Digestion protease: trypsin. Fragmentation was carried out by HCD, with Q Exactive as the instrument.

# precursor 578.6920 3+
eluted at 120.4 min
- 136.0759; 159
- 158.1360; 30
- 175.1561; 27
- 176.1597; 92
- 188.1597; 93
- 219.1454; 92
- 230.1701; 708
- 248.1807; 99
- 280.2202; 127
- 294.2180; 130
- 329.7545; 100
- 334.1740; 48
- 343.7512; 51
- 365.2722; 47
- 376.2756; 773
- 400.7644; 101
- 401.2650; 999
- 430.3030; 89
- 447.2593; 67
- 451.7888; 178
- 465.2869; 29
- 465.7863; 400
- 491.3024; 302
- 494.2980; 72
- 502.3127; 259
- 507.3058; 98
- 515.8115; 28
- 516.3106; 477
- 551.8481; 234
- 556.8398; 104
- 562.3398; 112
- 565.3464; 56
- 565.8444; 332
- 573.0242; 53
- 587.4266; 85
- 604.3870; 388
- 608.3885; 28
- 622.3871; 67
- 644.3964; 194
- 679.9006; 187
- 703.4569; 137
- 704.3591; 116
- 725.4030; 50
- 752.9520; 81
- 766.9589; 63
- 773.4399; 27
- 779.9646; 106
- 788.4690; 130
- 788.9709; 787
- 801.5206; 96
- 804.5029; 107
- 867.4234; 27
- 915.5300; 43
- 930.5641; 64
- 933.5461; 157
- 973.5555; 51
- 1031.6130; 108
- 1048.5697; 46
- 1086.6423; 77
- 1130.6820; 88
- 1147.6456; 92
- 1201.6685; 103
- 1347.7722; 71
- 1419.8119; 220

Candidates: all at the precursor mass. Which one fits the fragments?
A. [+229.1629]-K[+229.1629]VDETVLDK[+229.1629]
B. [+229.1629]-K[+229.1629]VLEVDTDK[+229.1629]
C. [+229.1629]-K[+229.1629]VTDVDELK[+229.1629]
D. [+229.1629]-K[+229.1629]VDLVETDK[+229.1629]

A fits best.

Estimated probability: 99%
Marked peaks: 230.1701 = whole tag, 294.2180 = b1++, 343.7512 = b2++, 376.2756 = y1, 401.2650 = b3++, 465.7863 = b4++, 491.3024 = y2, 507.3058 = b5-H2O++, 516.3106 = b5++, 556.8398 = b6-H2O++, 565.8444 = b6++, 587.4266 = b1, 604.3870 = y3, 622.3871 = b7++, 679.9006 = b8++, 703.4569 = y4, 801.5206 = b3, 804.5029 = y5, 915.5300 = y6-H2O, 930.5641 = b4, 933.5461 = y6, 1031.6130 = b5, 1048.5697 = y7, 1130.6820 = b6, 1147.6456 = y8
Another precursor seems to contribute: [+229.1629]-VC[+57.0215]SQYAAYGEK[+229.1629] (3+), giving 562.3398 = y3, 704.3591 = b4, 725.4030 = y4, 867.4234 = b5